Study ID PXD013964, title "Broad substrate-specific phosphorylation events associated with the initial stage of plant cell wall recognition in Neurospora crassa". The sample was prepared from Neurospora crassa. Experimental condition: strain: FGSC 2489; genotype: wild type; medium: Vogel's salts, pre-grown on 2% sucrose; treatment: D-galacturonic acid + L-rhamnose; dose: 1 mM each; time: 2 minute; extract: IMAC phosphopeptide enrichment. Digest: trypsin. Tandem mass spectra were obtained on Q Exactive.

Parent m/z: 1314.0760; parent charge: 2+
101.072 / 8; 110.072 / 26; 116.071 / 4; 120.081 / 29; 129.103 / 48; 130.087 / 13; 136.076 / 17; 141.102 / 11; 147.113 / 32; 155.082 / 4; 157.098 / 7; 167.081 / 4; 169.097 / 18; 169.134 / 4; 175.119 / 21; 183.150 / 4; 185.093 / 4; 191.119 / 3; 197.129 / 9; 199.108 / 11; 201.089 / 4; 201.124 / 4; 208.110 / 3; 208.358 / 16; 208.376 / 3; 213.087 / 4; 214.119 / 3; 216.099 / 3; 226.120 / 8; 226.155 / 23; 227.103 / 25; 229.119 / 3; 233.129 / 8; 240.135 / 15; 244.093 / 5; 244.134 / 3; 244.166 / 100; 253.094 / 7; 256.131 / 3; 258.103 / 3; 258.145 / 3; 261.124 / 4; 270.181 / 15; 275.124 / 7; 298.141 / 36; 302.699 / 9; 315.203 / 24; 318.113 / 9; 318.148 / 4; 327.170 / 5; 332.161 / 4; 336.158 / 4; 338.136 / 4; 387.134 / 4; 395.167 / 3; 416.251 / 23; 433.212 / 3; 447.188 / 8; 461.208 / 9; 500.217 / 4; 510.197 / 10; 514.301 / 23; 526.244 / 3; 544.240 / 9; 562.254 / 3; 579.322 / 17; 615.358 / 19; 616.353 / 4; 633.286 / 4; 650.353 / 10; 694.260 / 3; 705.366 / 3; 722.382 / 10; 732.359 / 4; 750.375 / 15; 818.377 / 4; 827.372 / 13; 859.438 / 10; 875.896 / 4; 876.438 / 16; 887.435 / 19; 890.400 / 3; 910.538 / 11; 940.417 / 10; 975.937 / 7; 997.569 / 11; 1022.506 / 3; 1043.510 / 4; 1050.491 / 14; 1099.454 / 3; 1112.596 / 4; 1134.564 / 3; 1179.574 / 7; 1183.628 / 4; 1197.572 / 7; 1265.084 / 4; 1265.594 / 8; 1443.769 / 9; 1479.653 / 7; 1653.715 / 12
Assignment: GVLLDDHHYFS[Phospho]EEEPEAYTAPK
Estimated probability: 99%
Chemical formula: C115H164N27O42P
Backbone bonds with an ion: 13 of 21
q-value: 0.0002
Protein's organism: Neurospora crassa
Order not fixed by the main ion series: G1-V2, L4-H7, S11-E14, P15-E16
Annotated peaks: 244.166: y2, 129.103: a2, 298.141: internal PEA, 147.113: y1, 120.081: imm F, 110.072: imm H, 227.103: internal EP, 315.203: y3, 226.155: y2-H2O, 416.251: y4, 887.435: b8, 169.097: internal AP, 136.076: imm Y, 579.322: y5, 876.438: y8, 750.375: b7, 270.181: b3, 1050.491: b9, 130.087: y1-NH3, 827.372: b14-H3PO4(2+), 1653.715: b14-H3PO4, 199.108: internal EP-CO, 141.102: internal AP-CO, 722.382: a7, 859.438: a8, 940.417: b16-H3PO4(2+), 650.353: y6, 1265.594: precursor-H3PO4(2+) 13C, 253.094: internal DH, 1479.653: y13-H3PO4, 1179.574: b10-H2O, 1197.572: b10, 975.937: b17-H3PO4(2+), 157.098: b2, 275.124: internal HH, 875.896: b15-H3PO4(2+), 633.286: internal PEAYTA, 318.148: internal AYT-H2O, 1265.084: precursor-H3PO4(2+), 732.359: b7-H2O, 336.158: internal AYT, 201.124: internal LD-CO, 201.089: internal EA, 1022.506: a9, 229.119: internal LD, 890.400: y15-H3PO4(2+), 562.254: internal PEAYT, 433.212: internal YTAP